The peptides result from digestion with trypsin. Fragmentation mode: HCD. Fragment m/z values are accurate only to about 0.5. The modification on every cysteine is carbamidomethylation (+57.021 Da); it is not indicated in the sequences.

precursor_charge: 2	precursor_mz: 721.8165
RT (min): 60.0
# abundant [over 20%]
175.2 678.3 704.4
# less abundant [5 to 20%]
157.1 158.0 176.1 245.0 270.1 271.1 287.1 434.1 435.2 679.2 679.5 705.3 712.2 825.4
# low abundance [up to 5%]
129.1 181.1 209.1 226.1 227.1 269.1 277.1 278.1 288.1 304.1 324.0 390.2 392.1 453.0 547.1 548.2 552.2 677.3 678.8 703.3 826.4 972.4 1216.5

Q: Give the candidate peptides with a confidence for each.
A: EPDEFLCFTER
Posterior probability: 99%

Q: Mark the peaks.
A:
m/z 157.1: y1-H2O
m/z 175.2: y1
m/z 209.1: b2-H2O
m/z 227.1: b2
m/z 287.1: y2-NH3
m/z 304.1: y2
m/z 324.0: b3-H2O
m/z 453.0: b4-H2O
m/z 552.2: y4
m/z 703.3: a6
m/z 712.2: y5
m/z 825.4: y6
m/z 826.4: y6 M+1
m/z 972.4: y7
m/z 1216.5: y9

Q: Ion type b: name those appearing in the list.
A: b2.

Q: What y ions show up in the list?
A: y1, y2, y4, y5, y6, y7 and y9.

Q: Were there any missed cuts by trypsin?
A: No missed sites.